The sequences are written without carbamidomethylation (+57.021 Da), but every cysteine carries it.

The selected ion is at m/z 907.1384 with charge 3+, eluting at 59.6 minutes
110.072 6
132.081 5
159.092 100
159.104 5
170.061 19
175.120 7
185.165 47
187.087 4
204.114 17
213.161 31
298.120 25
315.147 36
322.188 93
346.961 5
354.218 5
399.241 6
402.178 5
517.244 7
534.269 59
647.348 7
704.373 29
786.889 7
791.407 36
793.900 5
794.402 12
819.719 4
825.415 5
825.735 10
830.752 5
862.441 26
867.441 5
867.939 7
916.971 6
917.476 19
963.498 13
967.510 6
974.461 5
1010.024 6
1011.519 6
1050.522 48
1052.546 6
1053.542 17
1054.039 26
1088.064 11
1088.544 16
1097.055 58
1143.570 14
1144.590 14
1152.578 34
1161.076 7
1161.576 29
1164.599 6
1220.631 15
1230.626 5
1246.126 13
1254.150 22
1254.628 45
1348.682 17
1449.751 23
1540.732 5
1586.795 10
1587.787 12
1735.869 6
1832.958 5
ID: LVWQSSSVVFHTGAGISTASGIPDFR (prob. 99%)
Calculated mass: 2718.3766 Da
Protein: NAD-dependent protein deacylase sirtuin-6 (SIRT6, Q8N6T7)
Protein positions: 40-65
Organism: Homo sapiens
Annotation: H immonium (110.07) | W immonium (159.09) | y1+ (175.12) | a2+ (185.17) | b2+ (213.16) | int WQ (315.15) | y2+ (322.19) | b3+ (399.24) | int WQS (402.18) | y4-NH3+ (517.24) | y4+ (534.27) | y5+ (647.35) | y6+ (704.37) | y7+ (791.41) | y16++ (793.90) | y8+ (862.44) | y17++ (867.44) | y17++ 13C (867.94) | y18++ (916.97) | y9+ (963.50) | y20++ (1010.02) | y10+ (1050.52) | y21++ (1053.54) | y21++ 13C (1054.04) | y22-H2O++ (1088.06) | y22-NH3++ (1088.54) | y22++ (1097.06) | y23-NH3++ (1152.58) | y23++ (1161.08) | y12+ (1220.63) | y14+ (1348.68) | y15+ (1449.75) | y16+ (1586.80) | y16+ 13C (1587.79) | y18+ (1832.96)

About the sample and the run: Sample species: Homo sapiens. The digest was prepared with trypsin. The fragmentation method was HCD.